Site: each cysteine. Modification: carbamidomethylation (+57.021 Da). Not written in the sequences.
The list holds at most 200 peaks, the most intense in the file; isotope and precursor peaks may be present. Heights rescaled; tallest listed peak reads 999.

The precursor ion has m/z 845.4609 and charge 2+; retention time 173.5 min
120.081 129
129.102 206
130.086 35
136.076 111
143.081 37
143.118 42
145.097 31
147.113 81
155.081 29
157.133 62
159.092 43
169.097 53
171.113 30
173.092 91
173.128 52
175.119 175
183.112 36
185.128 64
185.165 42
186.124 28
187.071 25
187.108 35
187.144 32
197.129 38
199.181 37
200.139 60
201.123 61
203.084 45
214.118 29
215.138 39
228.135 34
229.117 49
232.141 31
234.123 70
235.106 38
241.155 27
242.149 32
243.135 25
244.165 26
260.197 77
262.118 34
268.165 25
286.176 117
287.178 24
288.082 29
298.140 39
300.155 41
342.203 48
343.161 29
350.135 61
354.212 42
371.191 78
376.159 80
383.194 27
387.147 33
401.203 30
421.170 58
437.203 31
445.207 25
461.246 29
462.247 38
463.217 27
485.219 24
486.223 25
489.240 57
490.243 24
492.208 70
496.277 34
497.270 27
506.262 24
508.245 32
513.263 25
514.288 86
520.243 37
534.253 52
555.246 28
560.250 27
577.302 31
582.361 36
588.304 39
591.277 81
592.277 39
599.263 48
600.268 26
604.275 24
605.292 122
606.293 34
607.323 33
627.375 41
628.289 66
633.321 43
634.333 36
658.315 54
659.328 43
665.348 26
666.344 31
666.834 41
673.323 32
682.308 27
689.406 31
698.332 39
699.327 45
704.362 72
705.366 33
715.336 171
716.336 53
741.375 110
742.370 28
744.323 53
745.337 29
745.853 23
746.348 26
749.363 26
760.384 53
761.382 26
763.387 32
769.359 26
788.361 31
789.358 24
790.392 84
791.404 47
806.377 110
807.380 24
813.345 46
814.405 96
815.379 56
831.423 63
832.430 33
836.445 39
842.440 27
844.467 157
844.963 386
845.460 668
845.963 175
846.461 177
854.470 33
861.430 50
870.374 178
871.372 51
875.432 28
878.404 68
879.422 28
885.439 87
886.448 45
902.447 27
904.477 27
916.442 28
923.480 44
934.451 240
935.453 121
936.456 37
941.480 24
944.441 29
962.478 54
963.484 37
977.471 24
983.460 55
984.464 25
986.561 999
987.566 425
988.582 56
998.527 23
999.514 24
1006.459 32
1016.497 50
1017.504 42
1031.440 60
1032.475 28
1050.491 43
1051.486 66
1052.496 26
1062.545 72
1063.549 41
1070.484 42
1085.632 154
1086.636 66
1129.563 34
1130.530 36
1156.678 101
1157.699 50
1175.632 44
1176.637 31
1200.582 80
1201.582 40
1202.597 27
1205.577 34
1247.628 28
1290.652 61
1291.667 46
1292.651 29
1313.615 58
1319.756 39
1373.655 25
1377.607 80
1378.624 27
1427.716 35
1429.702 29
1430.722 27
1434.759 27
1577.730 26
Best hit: AALDYAVPTVTTLAGAR
How sure: fairly high
Theoretical neutral mass: 1688.9097 Da
Precursor error: -1.5 ppm
Bonds covered: 7 of 16
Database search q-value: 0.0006
Measured neutral mass: 1688.907 Da
Order not fixed by the main ion series: P8-A16
Assigned peaks: {"986.56": "y10", "845.46": "parent^2", "987.57": "y10 isotope", "846.46": "parent^2 2nd isotope", "845.96": "parent^2 isotope", "175.12": "y1", "1085.63": "y11", "605.29": "b6", "286.18": "int. TLA", "136.08": "imm. Y", "1156.68": "y12", "371.19": "b4", "704.36": "b7", "1086.64": "y11 isotope", "350.14": "int. DYA", "534.25": "b5", "300.16": "int. ALD", "143.08": "b2", "606.29": "b6 isotope", "705.37": "b7 isotope", "242.15": "int. LAG", "1434.76": "y14", "463.22": "int. ALDY", "268.17": "int. AVP", "287.18": "int. TLA isotope", "506.26": "a5"}

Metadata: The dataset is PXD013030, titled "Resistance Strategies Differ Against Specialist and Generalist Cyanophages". Sample details: organism: Synechococcus; treatment: uninfected. Digestion: trypsin. Run on Q Exactive, fragmented with HCD.